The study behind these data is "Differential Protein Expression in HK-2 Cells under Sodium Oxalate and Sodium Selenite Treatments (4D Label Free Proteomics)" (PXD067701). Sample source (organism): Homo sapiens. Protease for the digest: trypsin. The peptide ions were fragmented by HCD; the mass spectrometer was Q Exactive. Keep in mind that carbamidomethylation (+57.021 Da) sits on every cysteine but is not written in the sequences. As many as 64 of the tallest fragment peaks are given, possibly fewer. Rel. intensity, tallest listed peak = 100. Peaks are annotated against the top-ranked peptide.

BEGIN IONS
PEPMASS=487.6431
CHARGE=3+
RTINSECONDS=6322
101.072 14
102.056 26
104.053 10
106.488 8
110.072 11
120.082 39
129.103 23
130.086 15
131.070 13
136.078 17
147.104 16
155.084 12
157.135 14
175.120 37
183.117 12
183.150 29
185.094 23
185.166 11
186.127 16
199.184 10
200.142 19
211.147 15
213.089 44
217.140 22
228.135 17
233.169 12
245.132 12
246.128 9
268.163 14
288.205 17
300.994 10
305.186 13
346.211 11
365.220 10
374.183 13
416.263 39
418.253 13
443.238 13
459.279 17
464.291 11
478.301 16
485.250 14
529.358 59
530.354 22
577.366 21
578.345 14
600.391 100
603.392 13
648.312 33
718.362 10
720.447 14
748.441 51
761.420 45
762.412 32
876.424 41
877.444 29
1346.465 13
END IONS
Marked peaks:
  600.391 y5
  529.358 y4
  748.441 b8
  416.263 y3
  175.120 y1
  183.150 a2
  577.366 b6
  288.205 y2
  478.301 b5
  211.147 b2
  101.072 imm Q
  720.447 a8
  464.291 int. PPGLV
  365.220 b4
Plausible peptides:
- IPPGLVNGLALQLR | confident
Elemental formula: C67H117N19O17
Theoretical neutral mass: 1459.8875 Da
Share of listed intensity explained: 36%
Backbone bonds with an ion: 10 of 13
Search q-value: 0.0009
Neutral mass: 1459.907 Da
Cleavage: one end was not made by the enzyme
Order not fixed by the main ion series: I1-P2, P3-G4, N7-G8